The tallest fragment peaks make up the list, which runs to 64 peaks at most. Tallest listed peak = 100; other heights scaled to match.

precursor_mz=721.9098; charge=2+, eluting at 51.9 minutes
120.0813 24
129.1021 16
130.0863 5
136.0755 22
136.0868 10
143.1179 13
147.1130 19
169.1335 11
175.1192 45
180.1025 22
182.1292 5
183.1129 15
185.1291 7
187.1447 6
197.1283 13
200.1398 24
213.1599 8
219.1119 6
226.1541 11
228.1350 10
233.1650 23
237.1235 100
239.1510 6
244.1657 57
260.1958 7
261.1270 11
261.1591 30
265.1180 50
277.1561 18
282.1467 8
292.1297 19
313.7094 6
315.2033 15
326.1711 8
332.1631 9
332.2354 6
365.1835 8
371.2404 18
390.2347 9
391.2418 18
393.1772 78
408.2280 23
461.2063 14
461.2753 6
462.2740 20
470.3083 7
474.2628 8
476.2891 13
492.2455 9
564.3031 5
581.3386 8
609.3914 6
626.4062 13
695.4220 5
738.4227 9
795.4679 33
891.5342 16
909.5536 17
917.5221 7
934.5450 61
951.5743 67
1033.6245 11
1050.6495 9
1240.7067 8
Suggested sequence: TYQVPVEVRPVR
Certainty: high
PTMs: none
Molecular formula: C65H107N19O18
Precursor error: +0.6 ppm
Explained intensity: 52%
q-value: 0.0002
Protein's organism: Proteus mirabilis
Precursor neutral mass: 1441.805 Da
Cleavage: one end was not made by the enzyme
Order not fixed by the main ion series: T1-Y2, P5-E7, V8-R9, P10-V11
Matched peaks: 175.1192 -> y1, 371.2404 -> y3, 626.4062 -> y5, 951.5743 -> y8, 476.2891 -> y8^2, 1050.6495 -> y9, 265.1180 -> b2, 393.1772 -> b3, 492.2455 -> b4, 738.4227 -> y6-17, 934.5450 -> y8-17, 1033.6245 -> y9-17, 581.3386 -> y10-17^2, 237.1235 -> a2, 365.1835 -> a3, 169.1335 -> internal VP-28, 197.1283 -> internal VP, 200.1398 -> internal QV-28, 228.1350 -> internal QV, 292.1297 -> internal YQ, 326.1711 -> internal PVE, 136.0755 -> imm. Y

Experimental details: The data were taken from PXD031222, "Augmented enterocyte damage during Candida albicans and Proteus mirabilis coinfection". Organisms in this study: Candida albicans and Proteus mirabilis HI4320. Sample details: strain: HI4320; medium: KBM cell culture medium; treatment: none (unconditioned medium); time: 5 h. The proteins were cleaved with trypsin. MS instrument: Q Exactive HF.